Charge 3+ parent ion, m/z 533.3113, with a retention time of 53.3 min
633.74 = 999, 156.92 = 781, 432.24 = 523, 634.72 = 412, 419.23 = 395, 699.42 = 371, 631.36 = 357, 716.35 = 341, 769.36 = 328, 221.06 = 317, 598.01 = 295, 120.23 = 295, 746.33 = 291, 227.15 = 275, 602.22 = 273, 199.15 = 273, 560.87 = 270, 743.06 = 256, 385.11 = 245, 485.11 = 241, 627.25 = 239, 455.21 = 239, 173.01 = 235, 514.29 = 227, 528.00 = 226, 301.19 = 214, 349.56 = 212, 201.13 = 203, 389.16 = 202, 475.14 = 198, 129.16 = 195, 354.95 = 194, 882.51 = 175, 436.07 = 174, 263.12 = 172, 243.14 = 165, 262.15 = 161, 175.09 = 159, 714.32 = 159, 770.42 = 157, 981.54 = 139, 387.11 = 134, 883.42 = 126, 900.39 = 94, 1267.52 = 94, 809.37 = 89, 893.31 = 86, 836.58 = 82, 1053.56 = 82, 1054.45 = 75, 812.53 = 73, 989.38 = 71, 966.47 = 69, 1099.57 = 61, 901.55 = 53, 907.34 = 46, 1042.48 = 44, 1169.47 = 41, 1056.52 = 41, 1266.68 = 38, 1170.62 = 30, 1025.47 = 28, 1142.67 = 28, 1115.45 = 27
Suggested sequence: RPLM(+15.99)LAALNGLSVAR
Probability correct: 99%
Chemical formula: C69H124N22O19S
Monoisotopic mass: 1596.9134 Da
Cleavages seen: 9 of 14
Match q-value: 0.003
Protein: Tyrosine-protein phosphatase non-receptor type 14 (PTPN14, Q15678)
Organism: Homo sapiens
Fragment matches: y1 (175.09), y3(2+) (173.01), y4 (432.24), y6 (602.22), y7 (716.35), y9 (900.39), b4 (514.29), b7 (769.36), b7(2+) (385.11), b8 (882.51), b10 (1053.56), b6(2+) or y7-H2O(2+) (349.56), b5 or b12(2+) (627.25), b7 isotope (770.42), b8 isotope (883.42), y9 isotope (901.55)

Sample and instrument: Origin (species): Homo sapiens. Sample details: strain: MDA-MB-231; material: cell lysate; treatment: plated on fibrillar type I collagen; time: 90 min on collagen; extract: anti-GFP immunoprecipitation (GFP-Trap), on-bead digest. The proteins underwent trypsin digestion. Instrument and fragmentation method: Orbitrap Fusion, HCD. Expect fragment mass errors of up to 0.5 m/z.